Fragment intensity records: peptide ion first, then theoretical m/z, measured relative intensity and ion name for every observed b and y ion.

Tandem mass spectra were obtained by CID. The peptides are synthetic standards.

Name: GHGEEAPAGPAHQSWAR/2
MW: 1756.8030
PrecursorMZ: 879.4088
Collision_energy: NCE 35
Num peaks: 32
381.152 3 b4
432.235 1 y3
510.194 6 b5
519.267 5 y4
581.231 30 b6
589.297 6 y11(2+)
624.815 2 y12(2+)
647.326 8 y5
678.284 1 b7
689.337 3 y13(2+)
749.321 9 b8
753.858 2 y14(2+)
756.834 2 b15(2+)
782.369 30 y15(2+)
784.385 7 y6
806.343 8 b9
850.898 4 y16(2+)
855.422 4 y7
952.475 17 y8
974.433 11 b11
1009.496 20 y9
1080.533 4 y10
1111.492 8 b12
1177.586 100 y11
1239.550 4 b13
1248.623 23 y12
1326.582 2 b14
1377.666 9 y13
1506.708 2 y14
1512.661 1 b15
1563.730 5 y15
1583.699 5 b16

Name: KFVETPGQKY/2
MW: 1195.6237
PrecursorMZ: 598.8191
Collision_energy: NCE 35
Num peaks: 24
182.081 4 y1
276.171 15 b2
296.658 3 y5(2+)
310.176 24 y2
347.182 1 y6(2+)
375.239 21 b3
380.205 2 b7(2+)
411.703 47 y7(2+)
438.235 3 y3
444.235 1 b8(2+)
495.256 14 y4
504.282 29 b4
508.282 11 b9(2+)
534.772 5 y9(2+)
592.309 60 y5
605.329 28 b5
693.357 51 y6
702.382 3 b6
759.404 12 b7
822.399 34 y7
887.462 98 b8
921.468 71 y8
1015.557 16 b9
1068.536 100 y9

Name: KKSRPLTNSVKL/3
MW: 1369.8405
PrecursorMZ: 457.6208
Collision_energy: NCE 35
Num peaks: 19
129.102 4 b2(2+)
132.102 2 y1
257.197 1 b2
260.197 15 y2
359.265 1 y3
406.261 1 b7(2+)
436.266 22 y8(2+)
446.297 34 y4
500.330 2 b4
506.799 10 b9(2+)
514.317 2 y9(2+)
556.333 100 b10(2+)
557.833 35 y10(2+)
560.340 1 y5
597.383 8 b5
620.380 62 b11(2+)
621.880 90 y11(2+)
871.525 1 y8
1111.658 2 b10

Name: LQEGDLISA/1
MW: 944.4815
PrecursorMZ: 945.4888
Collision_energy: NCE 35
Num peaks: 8
371.193 2 b3
428.214 1 b4
543.241 13 b5
575.304 3 y6
656.325 24 b6
704.346 10 y7
769.409 100 b7
856.441 27 b8

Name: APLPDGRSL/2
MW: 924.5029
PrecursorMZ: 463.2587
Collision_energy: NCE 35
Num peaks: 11
169.097 12 b2
282.181 21 b3
322.672 17 y6(2+)
379.234 32 b4
397.711 2 b8(2+)
427.740 14 y8(2+)
432.257 7 y4
494.261 2 b5
547.283 4 y5
644.336 100 y6
757.420 13 y7

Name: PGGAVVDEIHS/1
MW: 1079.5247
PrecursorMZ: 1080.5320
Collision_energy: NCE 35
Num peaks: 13
382.208 7 b5
481.277 10 b6
485.235 2 y4
596.304 17 b7
600.262 8 y5
699.331 7 y6
725.346 15 b8
798.399 2 y7
838.430 35 b9
869.436 1 y8
926.458 12 y9
975.489 100 b10
983.479 2 y10

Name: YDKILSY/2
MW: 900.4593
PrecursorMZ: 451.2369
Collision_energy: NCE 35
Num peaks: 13
182.081 73 y1
269.113 94 y2
279.098 46 b2
360.700 5 b6(2+)
369.705 2 y6(2+)
382.197 19 y3
407.193 11 b3
495.281 6 y4
520.277 22 b4
623.376 100 y5
633.361 94 b5
720.393 95 b6
738.403 38 y6

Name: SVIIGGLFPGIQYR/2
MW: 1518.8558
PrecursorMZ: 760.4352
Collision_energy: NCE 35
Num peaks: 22
300.192 7 b3
338.182 2 y2
413.276 5 b4
466.241 10 y3
470.297 3 b5
527.319 5 b6
579.325 1 y4
610.843 13 y11(2+)
636.346 4 y5
640.403 18 b7
667.385 8 y12(2+)
733.399 100 y6
787.471 27 b8
880.468 54 y7
884.524 2 b9
941.545 1 b10
993.552 7 y8
1050.573 17 y9
1054.630 7 b11
1107.595 30 y10
1182.688 3 b12
1220.679 5 y11

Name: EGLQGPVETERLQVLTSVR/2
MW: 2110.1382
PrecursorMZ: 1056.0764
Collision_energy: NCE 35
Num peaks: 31
361.219 2 y3
462.267 3 y4
536.335 6 y9(2+)
575.351 7 y5
651.380 16 y11(2+)
674.420 6 y6
681.357 1 b7
715.902 2 y12(2+)
719.370 1 b13(2+)
765.436 1 y13(2+)
802.478 7 y7
810.399 2 b8
813.962 9 y14(2+)
825.446 2 b15(2+)
842.473 14 y15(2+)
906.502 4 y16(2+)
911.447 2 b9
915.562 14 y8
963.044 8 y17(2+)
991.555 100 y18(2+)
1040.490 2 b10
1071.663 10 y9
1196.591 5 b11
1301.754 6 y11
1309.675 3 b12
1437.733 4 b13
1536.802 5 b14
1649.886 6 b15
1750.933 2 b16
1837.965 1 b17
1937.034 6 b18

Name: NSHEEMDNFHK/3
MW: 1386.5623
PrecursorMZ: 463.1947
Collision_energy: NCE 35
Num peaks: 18
147.113 3 y1
202.082 7 b2
273.145 28 y4(2+)
284.172 3 y2
330.659 7 y5(2+)
396.179 100 y6(2+)
431.240 10 y3
525.221 8 y8(2+)
545.283 13 y4
593.751 98 y9(2+)
597.226 20 b5
621.236 17 b10(2+)
637.267 33 y10(2+)
660.310 18 y5
728.267 3 b6
791.350 3 y6
843.294 8 b7
920.393 2 y7

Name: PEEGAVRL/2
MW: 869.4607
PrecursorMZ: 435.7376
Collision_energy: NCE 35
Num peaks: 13
227.103 39 b2
288.203 12 y2
356.145 21 b3
370.190 18 b7(2+)
387.271 9 y3
413.167 5 b4
458.309 6 y4
484.204 2 b5
515.330 38 y5
583.272 2 b6
644.373 100 y6
739.373 1 b7
773.415 20 y7

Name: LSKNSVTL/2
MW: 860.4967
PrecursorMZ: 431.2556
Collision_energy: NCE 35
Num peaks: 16
132.102 14 y1
201.123 26 b2
233.150 98 y2
315.184 1 b6(2+)
329.218 4 b3
332.218 4 y3
365.708 58 b7(2+)
374.714 3 y7(2+)
419.250 4 y4
443.261 3 b4
530.293 9 b5
533.293 4 y5
629.362 100 b6
661.388 61 y6
730.409 59 b7
748.420 40 y7

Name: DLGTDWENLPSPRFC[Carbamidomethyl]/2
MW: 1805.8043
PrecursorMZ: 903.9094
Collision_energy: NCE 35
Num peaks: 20
326.117 1 y2
502.214 1 b5
579.271 22 y4
666.303 6 y5
688.294 2 b6
763.356 100 y6
789.854 7 y13(2+)
814.889 4 b14(2+)
817.336 5 b7
846.396 2 y14(2+)
876.440 11 y7
931.379 4 b8
990.483 10 y8
1044.463 47 b9
1119.525 7 y9
1141.516 2 b10
1228.548 7 b11
1305.604 5 y10
1420.631 3 y11
1481.702 2 b13